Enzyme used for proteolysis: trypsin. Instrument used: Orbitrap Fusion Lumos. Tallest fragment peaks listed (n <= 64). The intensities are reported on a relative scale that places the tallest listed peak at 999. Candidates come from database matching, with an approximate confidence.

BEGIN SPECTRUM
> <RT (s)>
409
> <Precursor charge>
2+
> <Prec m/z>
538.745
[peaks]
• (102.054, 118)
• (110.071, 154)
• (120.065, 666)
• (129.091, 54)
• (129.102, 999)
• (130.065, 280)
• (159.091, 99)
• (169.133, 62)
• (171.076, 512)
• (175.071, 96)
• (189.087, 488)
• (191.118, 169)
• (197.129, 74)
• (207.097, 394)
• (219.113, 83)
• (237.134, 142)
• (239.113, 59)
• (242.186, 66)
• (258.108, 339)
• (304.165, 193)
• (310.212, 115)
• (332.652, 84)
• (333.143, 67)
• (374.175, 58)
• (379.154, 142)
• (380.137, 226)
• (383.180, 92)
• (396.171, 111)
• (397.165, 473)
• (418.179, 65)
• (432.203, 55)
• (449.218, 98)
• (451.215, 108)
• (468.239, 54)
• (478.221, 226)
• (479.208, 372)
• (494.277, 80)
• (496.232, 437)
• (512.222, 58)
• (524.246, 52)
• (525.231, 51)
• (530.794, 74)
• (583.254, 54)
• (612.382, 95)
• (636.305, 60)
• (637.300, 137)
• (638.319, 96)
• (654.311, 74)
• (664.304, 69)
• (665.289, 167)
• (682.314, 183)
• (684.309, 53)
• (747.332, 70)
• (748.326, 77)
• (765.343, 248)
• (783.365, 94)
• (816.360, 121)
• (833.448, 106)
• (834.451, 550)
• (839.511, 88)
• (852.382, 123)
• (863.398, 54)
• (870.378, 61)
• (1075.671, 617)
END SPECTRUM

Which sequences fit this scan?
1. QMHVWTSST, firm

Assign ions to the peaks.
* 102.054 = y1-H2O
* 110.071 = immonium H
* 120.065 = y1
* 159.091 = immonium W
* 175.071 = internal-SS
* 189.087 = y2-H2O
* 207.097 = y2
* 237.134 = internal-HV
* 332.652 = b5-H2O++
* 333.143 = b5-NH3++
* 379.154 = b3-H2O
* 380.137 = b3-NH3
* 383.180 = b6-H2O++
* 397.165 = b3
* 468.239 = a4
* 478.221 = b4-H2O
* 479.208 = b8++
* 496.232 = b4
* 664.304 = b5-H2O
* 665.289 = b5-NH3
* 682.314 = b5
* 765.343 = b6-H2O
* 783.365 = b6
* 852.382 = b7-H2O
* 870.378 = b7

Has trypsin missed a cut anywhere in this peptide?
Count: 0.

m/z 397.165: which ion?
The annotation at m/z 397.165 is b3, which stands for the first 3 residues (QMH), charge 1+.